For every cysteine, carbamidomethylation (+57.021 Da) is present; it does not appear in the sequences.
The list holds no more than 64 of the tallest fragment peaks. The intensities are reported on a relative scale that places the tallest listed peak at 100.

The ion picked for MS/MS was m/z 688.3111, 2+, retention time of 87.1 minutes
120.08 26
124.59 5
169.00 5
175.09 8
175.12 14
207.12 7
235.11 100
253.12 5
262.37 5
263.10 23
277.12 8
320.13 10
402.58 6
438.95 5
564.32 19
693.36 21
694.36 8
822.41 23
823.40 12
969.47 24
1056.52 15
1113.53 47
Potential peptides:
1) DFGSFEEFLER (99%)
Precursor error: -1.1 ppm | Backbone bonds with an ion: 7 of 10 | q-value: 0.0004 | Precursor neutral mass: 1374.608 Da | Order not shown by the fragments: D1-F2, F8-E10
Fragment annotation:
120.08 26 imm(F)
124.59 5 unknown
169.00 5 unknown
175.09 8 unknown
175.12 14 y1+
207.12 7 unknown
235.11 100 a2+
253.12 5 unknown
262.37 5 unknown
263.10 23 b2+
277.12 8 internal FE
320.13 10 b3+
402.58 6 unknown
438.95 5 unknown
564.32 19 y4+
693.36 21 y5+
694.36 8 unknown
822.41 23 y6+
823.40 12 unknown
969.47 24 y7+
1056.52 15 unknown
1113.53 47 y9+

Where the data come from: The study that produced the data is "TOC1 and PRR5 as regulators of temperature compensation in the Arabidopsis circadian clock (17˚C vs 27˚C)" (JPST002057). The sample comes from Arabidopsis thaliana. The study asks how the Arabidopsis circadian clock keeps a near-24 h period across ambient temperatures, focusing on the clock repressors TOC1 and PRR5 and their temperature-dependent ubiquitination and degradation by the E3 ligase LKP2. The proteins were cleaved with trypsin. The fragmentation method was HCD, and the measurements were made on Orbitrap Exploris 480.